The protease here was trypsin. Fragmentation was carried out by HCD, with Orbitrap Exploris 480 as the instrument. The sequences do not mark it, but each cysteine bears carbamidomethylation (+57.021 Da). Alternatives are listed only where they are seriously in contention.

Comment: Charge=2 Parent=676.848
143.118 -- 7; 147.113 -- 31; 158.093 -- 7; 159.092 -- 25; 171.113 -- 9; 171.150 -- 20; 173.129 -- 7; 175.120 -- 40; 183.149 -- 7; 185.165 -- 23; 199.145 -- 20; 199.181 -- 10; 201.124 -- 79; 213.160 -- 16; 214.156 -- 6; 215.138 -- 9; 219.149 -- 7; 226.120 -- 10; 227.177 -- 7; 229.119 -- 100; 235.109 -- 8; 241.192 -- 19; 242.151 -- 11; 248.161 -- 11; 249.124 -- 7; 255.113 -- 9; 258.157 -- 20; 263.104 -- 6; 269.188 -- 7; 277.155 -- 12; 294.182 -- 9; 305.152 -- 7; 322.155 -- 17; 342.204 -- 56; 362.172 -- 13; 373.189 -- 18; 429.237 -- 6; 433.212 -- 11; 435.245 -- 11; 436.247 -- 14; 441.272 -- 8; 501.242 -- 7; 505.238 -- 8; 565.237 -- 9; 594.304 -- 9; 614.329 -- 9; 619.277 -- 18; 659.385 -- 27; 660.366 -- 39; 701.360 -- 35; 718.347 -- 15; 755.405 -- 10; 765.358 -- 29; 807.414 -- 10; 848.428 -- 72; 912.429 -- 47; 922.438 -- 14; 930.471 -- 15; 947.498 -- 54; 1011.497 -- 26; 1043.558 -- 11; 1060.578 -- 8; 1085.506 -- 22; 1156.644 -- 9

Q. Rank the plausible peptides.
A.
1. DLIVFSLQDM[+15.9949]R (confident)

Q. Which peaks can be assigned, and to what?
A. y1 (175.120); y2 (322.155); y4 (565.237); y6 (765.358); y7 (912.429); y8 (1011.497); b2 (229.119); b3 (342.204); b4 (441.272); y1-NH3 (158.093); y2-CH4SO (258.157); y4-CH4SO (501.242); y5-CH4SO (614.329); y6-CH4SO (701.360); y7-CH4SO (848.428); y8-CH4SO (947.498); y9-CH4SO (1060.578); a2 (201.124)

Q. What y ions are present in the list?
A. y1, y2, y4, y6, y7 and y8.

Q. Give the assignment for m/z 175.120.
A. Ion: y1. m/z: 175.120. Corresponds to the last residue (R), charge 1+.

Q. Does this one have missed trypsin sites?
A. None.

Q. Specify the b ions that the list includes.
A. b2, b3 and b4.